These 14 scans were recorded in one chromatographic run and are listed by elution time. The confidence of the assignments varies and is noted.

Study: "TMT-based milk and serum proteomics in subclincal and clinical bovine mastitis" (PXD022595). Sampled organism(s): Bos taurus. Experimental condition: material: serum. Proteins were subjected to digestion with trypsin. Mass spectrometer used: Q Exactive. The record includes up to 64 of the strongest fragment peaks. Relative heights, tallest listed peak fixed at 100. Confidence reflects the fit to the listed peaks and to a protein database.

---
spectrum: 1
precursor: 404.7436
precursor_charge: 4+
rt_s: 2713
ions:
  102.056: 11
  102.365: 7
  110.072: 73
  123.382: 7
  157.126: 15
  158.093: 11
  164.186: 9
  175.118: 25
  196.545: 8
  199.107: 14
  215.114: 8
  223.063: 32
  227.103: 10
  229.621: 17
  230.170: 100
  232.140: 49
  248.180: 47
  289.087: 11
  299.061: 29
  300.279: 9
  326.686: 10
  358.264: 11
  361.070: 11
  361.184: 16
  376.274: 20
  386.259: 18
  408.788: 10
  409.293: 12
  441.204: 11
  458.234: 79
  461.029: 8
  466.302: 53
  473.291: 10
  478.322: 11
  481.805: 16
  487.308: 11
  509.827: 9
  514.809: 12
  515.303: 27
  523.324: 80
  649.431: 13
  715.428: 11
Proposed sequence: TK[TMT6plex]K[TMT6plex]DNIPEGR (99%)
Elemental formula: C64[13C]8H124N18[15N]2O21; Calculated monoisotopic mass: 1614.9459 Da
Peak annotations:
175.118	y1
232.140	y2
361.184	y3
458.234	y4
229.621	y4²⁺
408.788	b3²⁺
466.302	b4²⁺
523.324	b5²⁺
158.093	y1-NH3
215.114	y2-NH3
441.204	y4-NH3
514.809	b5-NH3²⁺
102.056	imm E
230.170	whole tag

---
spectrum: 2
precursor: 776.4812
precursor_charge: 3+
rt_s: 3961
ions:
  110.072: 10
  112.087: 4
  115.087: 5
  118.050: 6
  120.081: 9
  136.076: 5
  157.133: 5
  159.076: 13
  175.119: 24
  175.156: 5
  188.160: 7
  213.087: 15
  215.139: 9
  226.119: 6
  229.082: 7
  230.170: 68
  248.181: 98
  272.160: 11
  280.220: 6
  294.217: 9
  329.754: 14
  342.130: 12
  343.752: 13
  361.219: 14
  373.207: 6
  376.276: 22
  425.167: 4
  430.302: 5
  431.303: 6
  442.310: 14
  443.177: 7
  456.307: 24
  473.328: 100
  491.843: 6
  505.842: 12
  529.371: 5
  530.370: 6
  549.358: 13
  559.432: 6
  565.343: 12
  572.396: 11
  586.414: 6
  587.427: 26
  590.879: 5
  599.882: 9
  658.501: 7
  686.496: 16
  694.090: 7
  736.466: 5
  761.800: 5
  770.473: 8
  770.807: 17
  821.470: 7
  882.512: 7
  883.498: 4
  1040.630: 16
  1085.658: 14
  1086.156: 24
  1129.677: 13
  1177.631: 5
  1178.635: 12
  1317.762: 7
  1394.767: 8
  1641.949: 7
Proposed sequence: none found

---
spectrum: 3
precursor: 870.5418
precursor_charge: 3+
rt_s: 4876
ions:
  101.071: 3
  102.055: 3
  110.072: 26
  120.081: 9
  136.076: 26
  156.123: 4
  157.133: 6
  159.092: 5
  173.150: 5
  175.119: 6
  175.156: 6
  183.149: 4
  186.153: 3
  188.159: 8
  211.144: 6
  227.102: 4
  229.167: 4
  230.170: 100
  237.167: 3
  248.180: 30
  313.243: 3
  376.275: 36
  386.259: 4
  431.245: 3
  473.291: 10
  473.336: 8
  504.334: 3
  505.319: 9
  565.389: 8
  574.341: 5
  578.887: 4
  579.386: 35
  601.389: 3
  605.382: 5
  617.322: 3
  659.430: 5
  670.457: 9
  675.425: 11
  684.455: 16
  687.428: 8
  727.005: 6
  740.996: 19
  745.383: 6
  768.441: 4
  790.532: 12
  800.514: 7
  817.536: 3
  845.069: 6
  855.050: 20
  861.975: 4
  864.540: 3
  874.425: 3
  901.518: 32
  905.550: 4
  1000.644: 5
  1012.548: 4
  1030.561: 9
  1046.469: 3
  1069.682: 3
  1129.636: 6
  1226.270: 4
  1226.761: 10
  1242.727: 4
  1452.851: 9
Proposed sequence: [TMT6plex]-KDTIIK[TMT6plex]PLLVEPEGLEK[TMT6plex] (70%); K[TMT6plex]DTIIK[TMT6plex]PLLVEPEGLEK[TMT6plex] (30%)
Localization is not certain.
Peak annotations for the leading candidate:
376.275	y1
505.319	y2
675.425	y4
901.518	y6
1030.561	y7
1129.636	y8
1452.851	y11
905.550	y12²⁺
473.291	b2
574.341	b3
687.428	b4
800.514	b5
579.386	b6²⁺
684.455	b8²⁺
740.996	b9²⁺
790.532	b10²⁺
855.050	b11²⁺
1012.548	y7-H2O
659.430	a4
864.540	prec-H2O³⁺
183.149	int PL-CO
211.144	int PL
227.102	int EP
102.055	imm E
230.170	whole tag

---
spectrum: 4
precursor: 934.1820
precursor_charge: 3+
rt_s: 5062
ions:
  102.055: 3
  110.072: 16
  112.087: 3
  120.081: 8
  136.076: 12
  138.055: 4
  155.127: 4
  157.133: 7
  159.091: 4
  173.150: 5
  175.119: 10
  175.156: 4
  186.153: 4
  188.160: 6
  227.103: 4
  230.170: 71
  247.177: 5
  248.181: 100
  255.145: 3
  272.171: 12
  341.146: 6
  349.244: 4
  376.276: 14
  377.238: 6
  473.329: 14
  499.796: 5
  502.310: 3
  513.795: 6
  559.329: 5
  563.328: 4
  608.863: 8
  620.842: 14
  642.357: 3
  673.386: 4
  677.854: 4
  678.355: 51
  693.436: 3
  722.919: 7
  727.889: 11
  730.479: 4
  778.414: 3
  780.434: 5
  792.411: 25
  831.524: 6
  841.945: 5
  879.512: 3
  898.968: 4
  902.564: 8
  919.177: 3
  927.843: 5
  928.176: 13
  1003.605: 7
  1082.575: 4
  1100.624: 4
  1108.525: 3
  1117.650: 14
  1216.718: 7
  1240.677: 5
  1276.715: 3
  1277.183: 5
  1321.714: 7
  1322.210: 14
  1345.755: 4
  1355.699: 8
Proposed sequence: [TMT6plex]-HRLQDEVFLSEVSSLDISIARR as its M+1 isotope (30%)
Peak annotations:
175.119	y1
1117.650	y10
559.329	y10²⁺
1216.718	y11
608.863	y11²⁺
1345.755	y12
673.386	y12²⁺
1082.575	y19²⁺
879.512	b5
727.889	b10²⁺
792.411	b11²⁺
841.945	b12²⁺
1100.624	y10-NH3
927.843	prec-H2O³⁺
928.176	prec-NH3³⁺
102.055	imm E
110.072	imm H
112.087	imm R-NH3
120.081	imm F

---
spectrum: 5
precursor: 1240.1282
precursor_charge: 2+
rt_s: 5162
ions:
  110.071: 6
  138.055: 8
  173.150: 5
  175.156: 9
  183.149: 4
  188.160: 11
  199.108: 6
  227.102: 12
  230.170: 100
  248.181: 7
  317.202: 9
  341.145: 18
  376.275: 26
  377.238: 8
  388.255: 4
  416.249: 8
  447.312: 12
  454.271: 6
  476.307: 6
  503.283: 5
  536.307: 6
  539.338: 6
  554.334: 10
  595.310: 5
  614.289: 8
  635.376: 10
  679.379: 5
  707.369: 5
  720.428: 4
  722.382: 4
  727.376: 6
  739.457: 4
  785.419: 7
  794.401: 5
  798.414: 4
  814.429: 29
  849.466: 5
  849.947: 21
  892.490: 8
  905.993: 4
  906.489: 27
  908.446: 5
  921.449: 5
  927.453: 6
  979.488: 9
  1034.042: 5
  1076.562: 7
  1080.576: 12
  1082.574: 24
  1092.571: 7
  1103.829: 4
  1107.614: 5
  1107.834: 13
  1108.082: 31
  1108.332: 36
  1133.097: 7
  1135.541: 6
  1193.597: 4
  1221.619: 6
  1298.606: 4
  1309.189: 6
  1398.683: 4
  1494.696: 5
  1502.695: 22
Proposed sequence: [TMT6plex]-FVQSDDVDYVPEDTVYK[TMT6plex] as its M+2 isotope (90%)
Elemental formula: C107[13C]8H171N21[15N]2O37; Calculated monoisotopic mass: 2476.2415 Da
Peak annotations:
376.275	y1
539.338	y2
739.457	y4
1080.576	y7
377.238	b1
476.307	b2
921.449	b6
1135.541	b8
1298.606	b9
230.170	whole tag

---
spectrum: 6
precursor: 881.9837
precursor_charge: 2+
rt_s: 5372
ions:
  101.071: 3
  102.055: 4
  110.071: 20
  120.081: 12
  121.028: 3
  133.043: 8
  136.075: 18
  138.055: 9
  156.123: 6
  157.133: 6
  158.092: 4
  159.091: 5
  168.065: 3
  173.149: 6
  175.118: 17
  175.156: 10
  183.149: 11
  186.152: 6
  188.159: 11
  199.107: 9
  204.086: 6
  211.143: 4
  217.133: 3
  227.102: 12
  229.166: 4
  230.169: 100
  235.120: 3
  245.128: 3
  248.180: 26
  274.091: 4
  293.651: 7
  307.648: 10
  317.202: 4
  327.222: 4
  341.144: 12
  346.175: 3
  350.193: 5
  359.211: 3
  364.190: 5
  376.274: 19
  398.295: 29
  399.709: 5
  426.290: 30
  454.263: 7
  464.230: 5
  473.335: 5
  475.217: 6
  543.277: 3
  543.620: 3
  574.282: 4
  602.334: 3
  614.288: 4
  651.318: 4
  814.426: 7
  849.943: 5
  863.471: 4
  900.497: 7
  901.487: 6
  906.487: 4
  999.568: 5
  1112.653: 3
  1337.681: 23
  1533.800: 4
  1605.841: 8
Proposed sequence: [TMT6plex]-PVPFTEVLYNAQR (99%)
Elemental formula: C79[13C]4H128N19[15N]O22; Calculated monoisotopic mass: 1761.9617 Da
Peak annotations:
175.118	y1
651.318	y5
863.471	y7
1337.681	y11
327.222	b1
426.290	b2
900.497	b6
999.568	b7
1112.653	b8
158.092	y1-NH3
398.295	a2
346.175	int PFT
475.217	int PFTE
574.282	int PFTEV
101.071	imm Q
102.055	imm E
120.081	imm F
136.075	imm Y
230.169	whole tag

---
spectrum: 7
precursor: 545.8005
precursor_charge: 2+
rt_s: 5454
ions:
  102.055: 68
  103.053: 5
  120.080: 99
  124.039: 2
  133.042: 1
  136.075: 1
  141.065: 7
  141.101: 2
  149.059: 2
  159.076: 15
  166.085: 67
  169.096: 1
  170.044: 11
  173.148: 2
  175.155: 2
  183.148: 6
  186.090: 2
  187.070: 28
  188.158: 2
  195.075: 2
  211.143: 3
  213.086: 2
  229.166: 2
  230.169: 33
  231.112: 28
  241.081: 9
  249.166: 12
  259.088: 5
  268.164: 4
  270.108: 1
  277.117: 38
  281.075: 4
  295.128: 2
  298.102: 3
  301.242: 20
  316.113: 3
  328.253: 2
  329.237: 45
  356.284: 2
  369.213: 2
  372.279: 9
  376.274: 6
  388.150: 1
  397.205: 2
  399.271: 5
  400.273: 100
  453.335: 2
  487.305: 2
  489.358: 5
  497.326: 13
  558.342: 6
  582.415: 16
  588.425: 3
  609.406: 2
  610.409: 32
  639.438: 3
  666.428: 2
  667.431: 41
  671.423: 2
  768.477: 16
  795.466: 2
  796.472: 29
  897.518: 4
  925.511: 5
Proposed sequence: [TMT6plex]-VAPLGEEF (99%)
Elemental formula: C48[13C]4H80N9[15N]O15; Calculated monoisotopic mass: 1089.5909 Da
Peak annotations:
166.085	y1
295.128	y2
329.237	b1
400.273	b2
497.326	b3
610.409	b4
667.431	b5
796.472	b6
925.511	b7
277.117	y2-H2O
301.242	a1
372.279	a2
582.415	a4
639.438	a5
768.477	a6
897.518	a7
141.101	int AP-CO
159.076	int GE-CO
169.096	int AP
183.148	int PL-CO
187.070	int GE
211.143	int PL
268.164	int PLG
298.102	int GEE-H2O
316.113	int GEE
397.205	int PLGE
102.055	imm E
120.080	imm F
230.169	whole tag

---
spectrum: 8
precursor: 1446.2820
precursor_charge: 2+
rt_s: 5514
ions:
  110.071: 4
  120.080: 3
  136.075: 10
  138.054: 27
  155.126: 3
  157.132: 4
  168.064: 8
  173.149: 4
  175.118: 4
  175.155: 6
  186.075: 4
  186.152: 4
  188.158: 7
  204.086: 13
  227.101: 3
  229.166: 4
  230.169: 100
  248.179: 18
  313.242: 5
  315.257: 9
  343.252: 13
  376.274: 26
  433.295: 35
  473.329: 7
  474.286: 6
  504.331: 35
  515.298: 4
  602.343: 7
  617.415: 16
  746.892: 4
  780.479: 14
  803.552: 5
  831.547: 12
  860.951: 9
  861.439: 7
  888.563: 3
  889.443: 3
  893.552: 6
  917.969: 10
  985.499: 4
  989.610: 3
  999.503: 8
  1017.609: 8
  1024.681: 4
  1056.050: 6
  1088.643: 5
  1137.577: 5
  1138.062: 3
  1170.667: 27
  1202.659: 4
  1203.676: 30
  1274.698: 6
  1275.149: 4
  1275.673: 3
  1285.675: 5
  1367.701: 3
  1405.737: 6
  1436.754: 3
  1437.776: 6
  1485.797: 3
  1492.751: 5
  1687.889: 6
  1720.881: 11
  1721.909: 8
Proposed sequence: [TMT6plex]-IMK[TMT6plex]GEADAMSLDGGYLYIAGK[TMT6plex] as its M+1 isotope (99%)
Elemental formula: C121[13C]12H215N26[15N]3O37S2; Calculated monoisotopic mass: 2889.5589 Da
Peak annotations:
376.274	y1
433.295	y2
504.331	y3
617.415	y4
780.479	y5
893.552	y6
1170.667	y9
1285.675	y10
1485.797	y12
1687.889	y14
343.252	b1
474.286	b2
831.547	b3
888.563	b4
1017.609	b5
1088.643	b6
1203.676	b7
1274.698	b8
1405.737	b9
746.892	b10²⁺
1720.881	b12
860.951	b12²⁺
889.443	b13²⁺
917.969	b14²⁺
999.503	b15²⁺
1056.050	b16²⁺
1137.577	b17²⁺
315.257	a1
803.552	a3
989.610	a5
1436.754	prec-H2O²⁺
136.075	imm Y
230.169	whole tag

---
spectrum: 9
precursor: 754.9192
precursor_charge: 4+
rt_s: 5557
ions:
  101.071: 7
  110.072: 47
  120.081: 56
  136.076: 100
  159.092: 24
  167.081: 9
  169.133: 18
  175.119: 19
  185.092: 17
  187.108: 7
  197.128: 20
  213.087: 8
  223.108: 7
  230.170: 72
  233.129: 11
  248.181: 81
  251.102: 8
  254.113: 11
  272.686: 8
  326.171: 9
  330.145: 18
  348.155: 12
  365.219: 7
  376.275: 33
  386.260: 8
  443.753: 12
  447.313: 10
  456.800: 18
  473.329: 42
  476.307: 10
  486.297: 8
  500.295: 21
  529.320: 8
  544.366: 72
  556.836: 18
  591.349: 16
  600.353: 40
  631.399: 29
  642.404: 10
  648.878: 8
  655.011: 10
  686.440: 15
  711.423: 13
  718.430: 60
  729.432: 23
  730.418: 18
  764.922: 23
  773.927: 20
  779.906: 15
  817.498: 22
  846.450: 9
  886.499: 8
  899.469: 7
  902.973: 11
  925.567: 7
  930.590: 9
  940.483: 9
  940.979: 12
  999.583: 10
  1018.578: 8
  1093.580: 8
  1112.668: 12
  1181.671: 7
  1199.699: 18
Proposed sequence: [TMT6plex]-AEVLSPVVSVFVPPRN[Deamidated]SLSGDGNSK[TMT6plex] as its M+2 isotope (40%); [TMT6plex]-AEVLSPVVSVFVPPRNSLSGDGN[Deamidated]SK[TMT6plex] as its M+2 isotope (5%)
Peak annotations for the leading candidate:
376.275	y1
1093.580	y9
779.906	y13²⁺
902.973	y15²⁺
529.320	b3
642.404	b4
729.432	b5
925.567	b7
711.423	b5-H2O
120.081	imm F
230.170	whole tag

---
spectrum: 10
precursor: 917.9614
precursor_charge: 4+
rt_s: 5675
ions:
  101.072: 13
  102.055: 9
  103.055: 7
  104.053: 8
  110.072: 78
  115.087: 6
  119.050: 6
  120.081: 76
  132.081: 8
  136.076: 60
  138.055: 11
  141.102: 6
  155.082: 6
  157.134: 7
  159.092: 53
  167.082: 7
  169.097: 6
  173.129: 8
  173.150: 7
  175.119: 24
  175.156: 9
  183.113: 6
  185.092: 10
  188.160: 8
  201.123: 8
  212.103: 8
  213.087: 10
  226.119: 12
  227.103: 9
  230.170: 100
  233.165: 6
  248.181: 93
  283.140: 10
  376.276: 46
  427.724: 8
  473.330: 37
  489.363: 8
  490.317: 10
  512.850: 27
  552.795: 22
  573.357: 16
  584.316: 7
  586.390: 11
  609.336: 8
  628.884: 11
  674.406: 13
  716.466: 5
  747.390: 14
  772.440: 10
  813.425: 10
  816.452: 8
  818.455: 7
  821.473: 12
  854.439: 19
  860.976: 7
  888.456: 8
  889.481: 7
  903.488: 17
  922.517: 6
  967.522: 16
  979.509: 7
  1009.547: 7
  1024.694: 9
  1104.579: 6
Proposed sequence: [TMT6plex]-HLQMDIHIFEPQGISFLETESTFM[Oxidation]TNK[TMT6plex] as its M+1 isotope (65%); [TMT6plex]-HLQMDIHIFEPQGISFLETESTFM[Oxidation]TN[Deamidated]K[TMT6plex] (15%); [TMT6plex]-HLQMDIHIFEPQ[Deamidated]GISFLETESTFM[Oxidation]TNK[TMT6plex] (5%)
The 1 Da shift has two readings: isotope or deamidation.
Peak annotations for the leading candidate:
376.276	y1
490.317	y2
854.439	b5
427.724	b5²⁺
967.522	b6
1104.579	b7
552.795	b7²⁺
609.336	b8²⁺
747.390	b10²⁺
888.456	b13²⁺
573.357	y3-H2O
674.406	y4-CH4SO
821.473	y5-CH4SO
922.517	y6-CH4SO
1009.547	y7-CH4SO
979.509	b15-H2O²⁺
283.140	int PQG
101.072	imm Q
102.055	imm E
104.053	imm M
110.072	imm H
120.081	imm F
230.170	whole tag

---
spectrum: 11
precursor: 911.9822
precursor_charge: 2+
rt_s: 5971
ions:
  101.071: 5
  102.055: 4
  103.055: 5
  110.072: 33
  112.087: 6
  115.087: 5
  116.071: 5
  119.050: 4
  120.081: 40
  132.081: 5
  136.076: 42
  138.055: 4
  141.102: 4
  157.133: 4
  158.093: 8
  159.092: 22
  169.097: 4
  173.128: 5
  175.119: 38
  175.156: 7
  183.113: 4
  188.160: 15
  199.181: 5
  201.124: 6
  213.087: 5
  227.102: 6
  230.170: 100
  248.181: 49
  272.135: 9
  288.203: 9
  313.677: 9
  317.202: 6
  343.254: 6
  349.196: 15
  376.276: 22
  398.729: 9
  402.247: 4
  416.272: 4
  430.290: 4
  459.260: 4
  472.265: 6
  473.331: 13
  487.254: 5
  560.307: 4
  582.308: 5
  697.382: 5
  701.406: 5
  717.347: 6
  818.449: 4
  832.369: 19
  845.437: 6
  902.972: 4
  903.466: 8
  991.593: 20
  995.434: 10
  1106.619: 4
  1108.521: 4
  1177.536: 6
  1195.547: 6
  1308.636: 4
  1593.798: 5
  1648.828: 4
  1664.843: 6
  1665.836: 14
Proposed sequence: [TMT6plex]-PC[Carbamidomethyl]TEDYLSLILNR (99%)
Elemental formula: C77[13C]4H132N19[15N]O25S; Calculated monoisotopic mass: 1821.9498 Da
Peak annotations:
175.119	y1
402.247	y3
991.593	y8
1106.619	y9
487.254	b2
717.347	b4
832.369	b5
995.434	b6
1108.521	b7
1195.547	b8
1308.636	b9
1648.828	b12
158.093	y1-NH3
272.135	y2-NH3
1177.536	b8-H2O
459.260	a2
560.307	a3
902.972	prec-H2O²⁺
903.466	prec-NH3²⁺
102.055	imm E
112.087	imm R-NH3
136.076	imm Y
230.170	whole tag

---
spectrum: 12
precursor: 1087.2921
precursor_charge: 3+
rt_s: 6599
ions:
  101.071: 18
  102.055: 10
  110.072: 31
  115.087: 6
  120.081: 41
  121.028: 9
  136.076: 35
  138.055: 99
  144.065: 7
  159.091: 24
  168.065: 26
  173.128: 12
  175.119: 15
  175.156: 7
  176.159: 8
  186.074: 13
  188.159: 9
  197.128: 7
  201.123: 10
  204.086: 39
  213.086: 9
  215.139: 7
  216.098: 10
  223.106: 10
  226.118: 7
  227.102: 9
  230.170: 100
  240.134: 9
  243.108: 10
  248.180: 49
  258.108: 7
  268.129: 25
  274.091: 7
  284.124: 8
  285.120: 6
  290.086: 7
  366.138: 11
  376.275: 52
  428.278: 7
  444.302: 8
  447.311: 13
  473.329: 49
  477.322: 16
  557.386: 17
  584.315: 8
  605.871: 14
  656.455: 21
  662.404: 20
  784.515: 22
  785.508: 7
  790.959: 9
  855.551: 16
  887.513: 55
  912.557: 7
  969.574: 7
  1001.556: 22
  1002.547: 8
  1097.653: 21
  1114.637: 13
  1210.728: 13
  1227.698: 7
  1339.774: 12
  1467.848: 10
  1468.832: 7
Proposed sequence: [TMT6plex]-TLLVQAGGQIEQISQSFLLNPQGQTK[TMT6plex] as its M+3 isotope (98%)
Elemental formula: C139[13C]8H244N36[15N]2O44; Calculated monoisotopic mass: 3255.8233 Da
Peak annotations:
376.275	y1
477.322	y2
662.404	y4
887.513	y6
1001.556	y7
1114.637	y8
444.302	b2
557.386	b3
656.455	b4
784.515	b5
855.551	b6
1097.653	b9
1210.728	b10
1339.774	b11
1467.848	b12
243.108	int GGQ
101.071	imm Q
102.055	imm E
120.081	imm F
230.170	whole tag

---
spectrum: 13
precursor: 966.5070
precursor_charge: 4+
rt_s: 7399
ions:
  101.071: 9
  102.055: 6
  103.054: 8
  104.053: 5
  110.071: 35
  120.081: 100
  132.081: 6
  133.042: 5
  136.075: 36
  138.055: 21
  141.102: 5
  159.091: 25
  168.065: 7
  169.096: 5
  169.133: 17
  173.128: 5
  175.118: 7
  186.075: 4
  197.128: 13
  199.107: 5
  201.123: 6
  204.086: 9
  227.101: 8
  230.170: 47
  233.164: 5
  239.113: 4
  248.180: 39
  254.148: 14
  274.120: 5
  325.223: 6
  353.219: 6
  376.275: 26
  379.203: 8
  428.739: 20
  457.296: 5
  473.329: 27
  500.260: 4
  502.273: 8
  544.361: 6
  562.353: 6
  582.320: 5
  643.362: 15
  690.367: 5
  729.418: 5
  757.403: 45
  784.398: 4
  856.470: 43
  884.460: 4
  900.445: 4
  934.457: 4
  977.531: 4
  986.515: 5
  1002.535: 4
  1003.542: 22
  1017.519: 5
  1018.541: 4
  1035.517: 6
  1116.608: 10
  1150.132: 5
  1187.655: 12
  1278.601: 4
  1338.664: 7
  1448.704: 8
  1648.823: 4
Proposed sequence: [TMT6plex]-VGAADNVFLAPVGVSAAMAMLSLGLAGDTHQEVHTAL (90%)
Elemental formula: C167[13C]4H277N44[15N]O52S2; Calculated monoisotopic mass: 3861.9960 Da
Peak annotations:
934.457	y8
1035.517	y9
1278.601	y12
1448.704	y14
1648.823	y16
1338.664	y27²⁺
457.296	b3
643.362	b5
757.403	b6
856.470	b7
1003.542	b8
1116.608	b9
1187.655	b10
1017.519	y9-H2O
986.515	b8-NH3
141.102	int AP-CO
169.096	int AP
169.133	int PV-CO
173.128	int LS-CO
197.128	int PV
201.123	int LS
239.113	int TH
254.148	int PVG
274.120	int AAM
353.219	int PVGV
101.071	imm Q
102.055	imm E
104.053	imm M
110.071	imm H
120.081	imm F
230.170	whole tag

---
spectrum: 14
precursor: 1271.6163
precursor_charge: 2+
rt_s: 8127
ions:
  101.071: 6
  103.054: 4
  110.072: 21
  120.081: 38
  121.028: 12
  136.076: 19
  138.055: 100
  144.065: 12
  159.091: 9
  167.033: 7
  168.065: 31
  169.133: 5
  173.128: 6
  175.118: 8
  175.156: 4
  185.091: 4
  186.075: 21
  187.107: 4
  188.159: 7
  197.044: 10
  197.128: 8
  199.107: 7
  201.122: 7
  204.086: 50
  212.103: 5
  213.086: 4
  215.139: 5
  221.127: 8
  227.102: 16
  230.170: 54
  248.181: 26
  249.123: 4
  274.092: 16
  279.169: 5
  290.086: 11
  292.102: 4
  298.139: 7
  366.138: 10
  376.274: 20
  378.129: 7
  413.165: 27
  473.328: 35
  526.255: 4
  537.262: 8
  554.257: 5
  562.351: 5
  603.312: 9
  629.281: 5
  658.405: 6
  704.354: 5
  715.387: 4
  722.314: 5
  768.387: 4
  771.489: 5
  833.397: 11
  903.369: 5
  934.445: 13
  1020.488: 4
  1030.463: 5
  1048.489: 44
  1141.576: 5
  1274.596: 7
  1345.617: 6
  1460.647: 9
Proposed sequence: [TMT6plex]-GMGQTETNPEADLFDDVITFI (90%)
Elemental formula: C109[13C]4H173N24[15N]O39S; Calculated monoisotopic mass: 2541.2148 Da
Peak annotations:
279.169	y2
603.312	b4
704.354	b5
833.397	b6
934.445	b7
1048.489	b8
1274.596	b10
1345.617	b11
1460.647	b12
1030.463	b8-H2O
1020.488	a8
101.071	imm Q
120.081	imm F
230.170	whole tag